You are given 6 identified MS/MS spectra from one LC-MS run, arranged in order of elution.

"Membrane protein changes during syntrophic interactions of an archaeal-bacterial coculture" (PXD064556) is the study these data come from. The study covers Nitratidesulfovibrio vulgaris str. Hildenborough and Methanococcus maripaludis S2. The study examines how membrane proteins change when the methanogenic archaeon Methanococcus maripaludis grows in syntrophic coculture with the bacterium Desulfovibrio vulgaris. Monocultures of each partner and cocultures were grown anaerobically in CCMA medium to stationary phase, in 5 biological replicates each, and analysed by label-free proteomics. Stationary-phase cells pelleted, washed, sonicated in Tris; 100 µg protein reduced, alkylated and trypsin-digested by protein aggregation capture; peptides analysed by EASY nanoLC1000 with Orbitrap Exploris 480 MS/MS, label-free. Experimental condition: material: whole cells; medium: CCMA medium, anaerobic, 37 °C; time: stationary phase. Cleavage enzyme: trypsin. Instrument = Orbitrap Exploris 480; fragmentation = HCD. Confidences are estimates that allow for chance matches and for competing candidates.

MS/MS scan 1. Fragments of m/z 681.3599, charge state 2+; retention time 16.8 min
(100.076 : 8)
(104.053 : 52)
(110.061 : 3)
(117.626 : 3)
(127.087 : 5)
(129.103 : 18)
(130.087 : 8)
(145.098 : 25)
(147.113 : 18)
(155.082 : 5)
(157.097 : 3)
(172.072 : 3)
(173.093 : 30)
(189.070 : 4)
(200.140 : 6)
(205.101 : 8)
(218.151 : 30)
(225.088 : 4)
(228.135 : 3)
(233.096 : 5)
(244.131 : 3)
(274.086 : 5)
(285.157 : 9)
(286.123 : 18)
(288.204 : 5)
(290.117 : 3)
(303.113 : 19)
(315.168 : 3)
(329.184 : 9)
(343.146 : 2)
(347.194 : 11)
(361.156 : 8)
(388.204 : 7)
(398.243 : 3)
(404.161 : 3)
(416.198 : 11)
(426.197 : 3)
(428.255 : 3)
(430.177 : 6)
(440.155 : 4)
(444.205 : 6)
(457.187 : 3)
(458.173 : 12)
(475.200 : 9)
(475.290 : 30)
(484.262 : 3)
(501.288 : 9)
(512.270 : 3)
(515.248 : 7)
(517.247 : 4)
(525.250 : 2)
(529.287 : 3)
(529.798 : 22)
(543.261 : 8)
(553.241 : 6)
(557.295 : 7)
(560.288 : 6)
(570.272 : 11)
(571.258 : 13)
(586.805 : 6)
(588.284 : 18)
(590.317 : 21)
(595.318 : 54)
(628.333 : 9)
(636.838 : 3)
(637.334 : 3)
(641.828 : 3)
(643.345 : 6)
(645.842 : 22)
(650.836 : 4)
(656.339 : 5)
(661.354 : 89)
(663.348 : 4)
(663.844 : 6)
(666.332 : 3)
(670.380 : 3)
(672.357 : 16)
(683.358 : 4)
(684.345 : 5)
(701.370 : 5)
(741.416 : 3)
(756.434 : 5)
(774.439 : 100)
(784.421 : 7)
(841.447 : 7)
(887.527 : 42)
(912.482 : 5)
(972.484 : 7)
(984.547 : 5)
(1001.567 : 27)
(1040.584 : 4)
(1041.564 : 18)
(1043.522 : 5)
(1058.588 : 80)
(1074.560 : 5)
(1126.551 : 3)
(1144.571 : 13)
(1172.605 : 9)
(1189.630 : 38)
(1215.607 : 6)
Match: ATMGNLIADKEAK
Certainty: 99%
Mass error: +2.3 ppm
Explained intensity: 85%
Bonds covered: 12 of 12
Measured neutral mass: 1360.705 Da
Fragment matches: {"imm. M": 104.053, "y1-H2O": 129.103, "y1-NH3": 130.087, "a2": 145.098, "y1": 147.113, "b2-H2O": 155.082, "int(GN)": 172.072, "b2": 173.093, "int(MG)": 189.070, "y2-H2O": 200.140, "int(TM-CO)": 205.101, "y2": 218.151, "int(NL)": 228.135, "int(TM)": 233.096, "int(DK)": 244.131, "int(GNL)": 285.157, "b3-H2O": 286.123, "int(TMG)": 290.117, "int(MGN)": 303.113, "int(ADK)": 315.168, "y3-H2O": 329.184, "b4-H2O": 343.146, "y3": 347.194, "b4": 361.156, "int(GNLI)": 398.243, "int(TMGN)": 404.161, "int(MGNL)": 416.198, "int(IADK)": 428.255, "b5-H2O": 457.187, "b5-NH3": 458.173, "b5": 475.200, "y4": 475.290, "y9^2+": 501.288, "y10^2+": 529.798, "a6": 560.288, "b6-H2O": 570.272, "b6-NH3": 571.258, "y11-NH3^2+": 586.805, "b6": 588.284, "y5": 590.317, "y11^2+": 595.318, "y12-H2O^2+": 636.838, "y12-NH3^2+": 637.334, "y6-H2O": 643.345, "y12^2+": 645.842, "y6": 661.354, "precursor-H2O^2+": 672.357, "b7-H2O": 683.358, "b7-NH3": 684.345, "b7": 701.370, "y7-H2O": 756.434, "y7": 774.439, "y8": 887.527, "y9-NH3": 984.547, "y9": 1001.567, "y10-H2O": 1040.584, "y10-NH3": 1041.564, "y10": 1058.588, "b11-H2O": 1126.551, "b11": 1144.571, "y11-NH3": 1172.605, "y11": 1189.630, "b12": 1215.607}

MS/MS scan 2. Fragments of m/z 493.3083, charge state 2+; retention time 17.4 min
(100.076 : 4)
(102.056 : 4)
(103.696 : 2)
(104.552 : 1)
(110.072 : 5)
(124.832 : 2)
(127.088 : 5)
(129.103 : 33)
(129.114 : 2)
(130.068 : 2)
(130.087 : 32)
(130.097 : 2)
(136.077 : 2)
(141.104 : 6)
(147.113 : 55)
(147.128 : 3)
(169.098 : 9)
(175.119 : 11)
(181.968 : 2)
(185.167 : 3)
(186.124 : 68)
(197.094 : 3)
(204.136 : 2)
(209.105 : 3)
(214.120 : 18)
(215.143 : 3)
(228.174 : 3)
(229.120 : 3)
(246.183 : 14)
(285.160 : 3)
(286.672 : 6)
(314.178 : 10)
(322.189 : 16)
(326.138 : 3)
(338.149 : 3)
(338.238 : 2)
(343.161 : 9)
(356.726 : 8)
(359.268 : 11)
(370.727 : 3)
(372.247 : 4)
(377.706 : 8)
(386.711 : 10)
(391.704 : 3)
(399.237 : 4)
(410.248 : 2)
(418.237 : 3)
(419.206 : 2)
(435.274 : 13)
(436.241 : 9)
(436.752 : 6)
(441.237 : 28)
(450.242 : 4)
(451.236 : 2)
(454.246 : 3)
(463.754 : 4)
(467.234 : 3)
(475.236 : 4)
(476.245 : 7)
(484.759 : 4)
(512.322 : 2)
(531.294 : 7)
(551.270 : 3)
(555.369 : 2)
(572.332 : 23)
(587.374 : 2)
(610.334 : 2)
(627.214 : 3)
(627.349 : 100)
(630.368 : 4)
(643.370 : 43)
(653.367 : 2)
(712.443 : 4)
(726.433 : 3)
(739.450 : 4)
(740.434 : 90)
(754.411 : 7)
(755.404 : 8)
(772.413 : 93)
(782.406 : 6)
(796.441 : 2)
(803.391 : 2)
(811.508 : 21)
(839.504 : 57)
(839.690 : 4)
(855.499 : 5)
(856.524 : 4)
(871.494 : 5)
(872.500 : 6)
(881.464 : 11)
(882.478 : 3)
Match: IERLDIVK
Certainty: 99%
Mass error: +5.3 ppm
Explained intensity: 45%
Bonds covered: 6 of 7
Measured neutral mass: 984.602 Da
Fragment matches: {"imm. E": 102.056, "y1-H2O": 129.103, "imm. R": 129.114, "y1-NH3": 130.087, "y1": 147.113, "a2": 215.143, "y2-H2O": 228.174, "y2": 246.183, "b5^2+": 314.178, "y3": 359.268, "y6^2+": 372.247, "b3": 399.237, "b4": 512.322, "y5": 587.374, "b5": 627.349, "a6": 712.443, "b6": 740.434, "a7": 811.508, "b7": 839.504, "y7-NH3": 855.499}
Another precursor seems to contribute: NVEAHLFR [z=2] - y1 175.119, b2 214.120, y2 322.189, b3 343.161, y3 435.274, y4 572.332, y5 643.370, y6 772.413

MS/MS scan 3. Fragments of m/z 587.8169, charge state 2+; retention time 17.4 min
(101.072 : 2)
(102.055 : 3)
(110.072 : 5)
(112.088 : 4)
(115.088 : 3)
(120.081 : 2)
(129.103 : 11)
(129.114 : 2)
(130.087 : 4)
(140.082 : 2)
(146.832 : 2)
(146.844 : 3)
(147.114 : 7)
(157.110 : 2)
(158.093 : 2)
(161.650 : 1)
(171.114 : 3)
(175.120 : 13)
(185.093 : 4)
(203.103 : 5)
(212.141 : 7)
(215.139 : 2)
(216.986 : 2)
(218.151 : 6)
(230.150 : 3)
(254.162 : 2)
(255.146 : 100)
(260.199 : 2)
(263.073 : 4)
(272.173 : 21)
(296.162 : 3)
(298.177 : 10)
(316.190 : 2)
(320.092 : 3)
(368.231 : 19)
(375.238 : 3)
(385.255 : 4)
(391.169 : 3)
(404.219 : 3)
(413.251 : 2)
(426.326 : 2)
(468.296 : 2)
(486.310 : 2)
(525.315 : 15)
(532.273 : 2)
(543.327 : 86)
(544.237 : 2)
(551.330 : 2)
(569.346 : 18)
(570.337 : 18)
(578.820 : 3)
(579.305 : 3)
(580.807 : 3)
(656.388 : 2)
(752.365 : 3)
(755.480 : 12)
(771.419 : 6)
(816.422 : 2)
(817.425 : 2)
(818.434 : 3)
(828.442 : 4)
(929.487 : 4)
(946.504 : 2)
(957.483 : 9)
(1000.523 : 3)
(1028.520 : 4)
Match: RTWVIDGEAK
Certainty: 90%
Mass error: +4.3 ppm
Explained intensity: 15%
Bonds covered: 5 of 9
Measured neutral mass: 1173.619 Da
Fragment matches: {"imm. E": 102.055, "imm. R-NH3": 112.088, "y1-H2O": 129.103, "a1": 129.114, "y1-NH3": 130.087, "y1": 147.114, "y2": 218.151, "y4": 404.219, "precursor-NH3^2+": 579.305, "b5": 656.388, "b6": 771.419, "b7": 828.442, "a8": 929.487, "b8": 957.483, "y9-H2O": 1000.523, "b9": 1028.520}

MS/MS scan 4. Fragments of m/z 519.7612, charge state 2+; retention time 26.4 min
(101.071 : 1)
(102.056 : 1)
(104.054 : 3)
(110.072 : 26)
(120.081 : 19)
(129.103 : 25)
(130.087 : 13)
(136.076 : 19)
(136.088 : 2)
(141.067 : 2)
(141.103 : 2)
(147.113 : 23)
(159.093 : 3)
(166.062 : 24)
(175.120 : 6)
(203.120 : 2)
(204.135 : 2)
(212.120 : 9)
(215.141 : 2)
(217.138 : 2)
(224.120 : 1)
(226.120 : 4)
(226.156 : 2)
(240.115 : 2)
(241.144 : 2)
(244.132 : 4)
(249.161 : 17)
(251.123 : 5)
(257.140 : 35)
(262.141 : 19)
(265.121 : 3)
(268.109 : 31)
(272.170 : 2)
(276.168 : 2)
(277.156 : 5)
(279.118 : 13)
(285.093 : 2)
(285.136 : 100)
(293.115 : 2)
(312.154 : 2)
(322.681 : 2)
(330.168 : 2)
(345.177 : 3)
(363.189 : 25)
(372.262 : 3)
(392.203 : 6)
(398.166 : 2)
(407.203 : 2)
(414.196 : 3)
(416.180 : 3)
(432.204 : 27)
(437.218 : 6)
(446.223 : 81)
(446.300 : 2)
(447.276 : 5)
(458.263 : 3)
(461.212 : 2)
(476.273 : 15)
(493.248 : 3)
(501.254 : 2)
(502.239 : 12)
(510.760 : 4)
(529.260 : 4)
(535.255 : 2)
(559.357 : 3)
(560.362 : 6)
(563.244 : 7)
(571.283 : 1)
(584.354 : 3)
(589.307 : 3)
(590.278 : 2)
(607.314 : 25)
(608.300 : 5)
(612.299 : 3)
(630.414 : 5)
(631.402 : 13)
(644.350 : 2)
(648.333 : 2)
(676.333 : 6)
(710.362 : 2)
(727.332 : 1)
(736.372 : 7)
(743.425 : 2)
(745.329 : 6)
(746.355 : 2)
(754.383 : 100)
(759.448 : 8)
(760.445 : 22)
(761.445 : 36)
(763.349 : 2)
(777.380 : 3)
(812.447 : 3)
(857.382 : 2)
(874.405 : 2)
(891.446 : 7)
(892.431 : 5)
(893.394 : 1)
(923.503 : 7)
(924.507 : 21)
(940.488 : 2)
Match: FHFMLTDK
Certainty: 99%
Mass error: +7.1 ppm
Explained intensity: 64%
Bonds covered: 7 of 7
Measured neutral mass: 1037.508 Da
Fragment matches: {"imm. M": 104.054, "imm. H": 110.072, "imm. F": 120.081, "y1-H2O": 129.103, "y1-NH3": 130.087, "y1": 147.113, "int(LT)": 215.141, "y2-H2O": 244.132, "int(FM-CO)": 251.123, "a2": 257.140, "y2": 262.141, "int(FM)": 279.118, "b2": 285.136, "int(LTD-H2O)": 312.154, "int(LTD)": 330.168, "y3-H2O": 345.177, "y3": 363.189, "int(FML)": 392.203, "b3-H2O": 414.196, "b3": 432.204, "y7-H2O^2+": 437.218, "y7^2+": 446.223, "y4-H2O": 458.263, "y4": 476.273, "int(FMLT)": 493.248, "precursor-H2O^2+": 510.760, "int(HFML)": 529.260, "b4": 563.244, "y5-H2O": 589.307, "y5": 607.314, "a5": 648.333, "b5": 676.333, "y6-H2O": 736.372, "y6": 754.383, "b6": 777.380, "y7": 891.446}

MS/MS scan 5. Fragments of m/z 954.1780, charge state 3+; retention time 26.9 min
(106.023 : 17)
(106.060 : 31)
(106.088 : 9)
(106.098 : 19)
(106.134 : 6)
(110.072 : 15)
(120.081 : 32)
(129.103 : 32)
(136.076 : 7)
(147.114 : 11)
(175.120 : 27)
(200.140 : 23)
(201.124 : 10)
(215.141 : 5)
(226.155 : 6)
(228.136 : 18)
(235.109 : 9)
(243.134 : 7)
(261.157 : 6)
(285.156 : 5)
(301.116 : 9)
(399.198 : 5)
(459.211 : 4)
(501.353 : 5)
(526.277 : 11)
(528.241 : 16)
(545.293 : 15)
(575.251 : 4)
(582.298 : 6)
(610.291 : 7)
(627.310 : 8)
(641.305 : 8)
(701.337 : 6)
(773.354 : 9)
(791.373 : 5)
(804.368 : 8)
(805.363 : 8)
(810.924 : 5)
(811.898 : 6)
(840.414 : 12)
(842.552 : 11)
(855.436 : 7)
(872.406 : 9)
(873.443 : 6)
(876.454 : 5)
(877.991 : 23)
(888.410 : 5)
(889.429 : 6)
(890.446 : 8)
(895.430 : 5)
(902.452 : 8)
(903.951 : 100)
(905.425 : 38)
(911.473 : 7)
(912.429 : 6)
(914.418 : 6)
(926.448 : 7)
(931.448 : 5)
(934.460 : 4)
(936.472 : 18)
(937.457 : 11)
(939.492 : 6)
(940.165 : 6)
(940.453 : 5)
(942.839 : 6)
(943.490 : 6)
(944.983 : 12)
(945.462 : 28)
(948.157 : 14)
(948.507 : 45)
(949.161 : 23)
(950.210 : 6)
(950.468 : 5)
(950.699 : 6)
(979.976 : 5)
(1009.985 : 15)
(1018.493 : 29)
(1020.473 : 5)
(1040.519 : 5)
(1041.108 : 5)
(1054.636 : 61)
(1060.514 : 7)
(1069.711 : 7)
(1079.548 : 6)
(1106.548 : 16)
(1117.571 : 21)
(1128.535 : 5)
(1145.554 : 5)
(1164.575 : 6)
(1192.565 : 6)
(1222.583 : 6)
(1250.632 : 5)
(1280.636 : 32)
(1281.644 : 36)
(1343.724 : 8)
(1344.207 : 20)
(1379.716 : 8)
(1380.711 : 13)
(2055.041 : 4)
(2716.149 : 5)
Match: EITTIYRNDGVAMRADPDVIEVVKR
Certainty: 90%
Mass error: +7.3 ppm
Explained intensity: 32%
Bonds covered: 8 of 24
Measured neutral mass: 2859.512 Da
Fragment matches: {"imm. Y": 136.076, "y1": 175.120, "a2": 215.141, "int(GVA)": 228.136, "b2": 243.134, "y4": 501.353, "b10^2+": 582.298, "b14^2+": 810.924, "y7": 842.552, "y16^2+": 877.991, "b16-NH3^2+": 895.430, "b16^2+": 903.951, "b17-H2O^2+": 943.490, "precursor-H2O^3+": 948.157, "precursor-NH3^3+": 948.507, "b18^2+": 1009.985, "y9": 1054.636, "b9": 1106.548, "b10-H2O": 1145.554, "y22-NH3^2+": 1250.632, "b24^2+": 1343.724}

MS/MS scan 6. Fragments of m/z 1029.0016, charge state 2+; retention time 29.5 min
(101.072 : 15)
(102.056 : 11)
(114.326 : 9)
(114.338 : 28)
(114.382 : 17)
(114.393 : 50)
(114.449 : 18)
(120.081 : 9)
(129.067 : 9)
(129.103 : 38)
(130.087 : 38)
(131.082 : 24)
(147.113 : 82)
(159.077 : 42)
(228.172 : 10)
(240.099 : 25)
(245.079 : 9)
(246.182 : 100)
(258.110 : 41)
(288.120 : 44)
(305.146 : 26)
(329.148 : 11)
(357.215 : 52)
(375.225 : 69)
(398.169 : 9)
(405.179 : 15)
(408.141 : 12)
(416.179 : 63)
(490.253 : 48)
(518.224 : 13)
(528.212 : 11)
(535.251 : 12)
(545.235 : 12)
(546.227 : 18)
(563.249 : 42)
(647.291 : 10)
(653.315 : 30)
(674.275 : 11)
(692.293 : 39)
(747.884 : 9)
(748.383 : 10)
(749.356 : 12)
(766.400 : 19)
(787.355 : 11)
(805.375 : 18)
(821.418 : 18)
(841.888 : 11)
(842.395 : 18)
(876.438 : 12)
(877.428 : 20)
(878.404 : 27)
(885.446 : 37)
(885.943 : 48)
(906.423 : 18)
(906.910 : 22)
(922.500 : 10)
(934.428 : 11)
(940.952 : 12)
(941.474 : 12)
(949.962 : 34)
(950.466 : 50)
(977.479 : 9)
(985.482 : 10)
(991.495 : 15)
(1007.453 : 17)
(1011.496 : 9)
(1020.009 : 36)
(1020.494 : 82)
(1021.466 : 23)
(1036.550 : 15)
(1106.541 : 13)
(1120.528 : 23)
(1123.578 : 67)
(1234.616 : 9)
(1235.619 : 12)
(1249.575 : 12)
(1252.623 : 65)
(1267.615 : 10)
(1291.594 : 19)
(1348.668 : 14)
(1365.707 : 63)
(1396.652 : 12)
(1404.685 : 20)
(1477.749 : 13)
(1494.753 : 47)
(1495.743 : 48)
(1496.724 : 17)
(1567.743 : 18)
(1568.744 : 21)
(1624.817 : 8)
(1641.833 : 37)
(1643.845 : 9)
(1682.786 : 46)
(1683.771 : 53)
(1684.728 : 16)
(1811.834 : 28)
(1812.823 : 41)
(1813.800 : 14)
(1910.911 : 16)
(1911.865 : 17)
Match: SAEQFELESNRLYDEVK
Certainty: 99%
Mass error: +6.7 ppm
Explained intensity: 77%
Bonds covered: 16 of 16
Measured neutral mass: 2055.989 Da
Fragment matches: {"imm. Q": 101.072, "imm. E": 102.056, "imm. F": 120.081, "y1-H2O": 129.103, "y1-NH3": 130.087, "a2": 131.082, "y1": 147.113, "b2": 159.077, "y2-H2O": 228.172, "int(EQ-H2O)": 240.099, "int(DE)": 245.079, "y2": 246.182, "int(EQ)": 258.110, "b3": 288.120, "int(AEQ)": 329.148, "y3-H2O": 357.215, "y3": 375.225, "b4-H2O": 398.169, "int(EQF)": 405.179, "int(YDE)": 408.141, "b4": 416.179, "y4": 490.253, "a5": 535.251, "b5-H2O": 545.235, "b5-NH3": 546.227, "b5": 563.249, "y5": 653.315, "b6-H2O": 674.275, "b6": 692.293, "y12^2+": 747.884, "y6-H2O": 748.383, "y6": 766.400, "b7-H2O": 787.355, "b7": 805.375, "y13^2+": 821.418, "b14^2+": 841.888, "b14^2+ isotope": 842.395, "y14-H2O^2+": 876.438, "y14^2+": 885.446, "y14^2+ isotope": 885.943, "b15^2+": 906.423, "y7": 922.500, "b8": 934.428, "y15-H2O^2+": 940.952, "y15^2+": 949.962, "y15^2+ isotope": 950.466, "y16^2+": 985.482, "precursor-H2O^2+": 1020.009, "precursor-NH3^2+": 1020.494, "b9": 1021.466, "y8": 1036.550, "y9-NH3": 1106.541, "y9": 1123.578, "y10-H2O": 1234.616, "y10-H2O isotope": 1235.619, "y10": 1252.623, "b11": 1291.594, "y11-NH3": 1348.668, "y11": 1365.707, "b12": 1404.685, "y12": 1494.753, "b13": 1567.743, "b13 isotope": 1568.744, "y13": 1641.833, "b14": 1682.786, "b15": 1811.834, "b15 isotope": 1812.823, "b16": 1910.911}